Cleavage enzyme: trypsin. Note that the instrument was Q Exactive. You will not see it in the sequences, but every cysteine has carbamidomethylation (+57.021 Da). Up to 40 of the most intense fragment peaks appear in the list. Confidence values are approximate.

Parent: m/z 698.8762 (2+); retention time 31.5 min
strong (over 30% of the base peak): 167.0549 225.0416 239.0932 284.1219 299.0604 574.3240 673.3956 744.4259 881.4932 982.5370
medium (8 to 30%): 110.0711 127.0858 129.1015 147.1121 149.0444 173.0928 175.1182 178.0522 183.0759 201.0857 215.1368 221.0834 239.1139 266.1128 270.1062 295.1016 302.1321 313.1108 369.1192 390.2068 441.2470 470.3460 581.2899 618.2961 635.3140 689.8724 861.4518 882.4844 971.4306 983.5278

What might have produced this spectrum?
1. EATLTHAVALQSR, probability 0.99

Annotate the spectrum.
[(110.0711, "imm(H)"), (173.0928, "a2"), (175.1182, "y1"), (183.0759, "b2-H2O"), (201.0857, "b2"), (215.1368, "int TL"), (239.1139, "int TH"), (284.1219, "b3-H2O"), (302.1321, "b3"), (390.2068, "y3"), (441.2470, "y8^2+"), (574.3240, "y5"), (635.3140, "b6-H2O"), (673.3956, "y6"), (689.8724, "prec-H2O^2+"), (744.4259, "y7"), (881.4932, "y8"), (982.5370, "y9")]

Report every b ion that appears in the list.
b2 and b3.

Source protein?
PIN domain-containing protein (NITMOv2_4423, A0A0K2GIK8), residues 75 to 87.

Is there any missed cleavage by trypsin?
No, none.

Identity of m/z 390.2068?
m/z 390.2068 is labelled y3, which refers to the last 3 residues (QSR), charge 1+.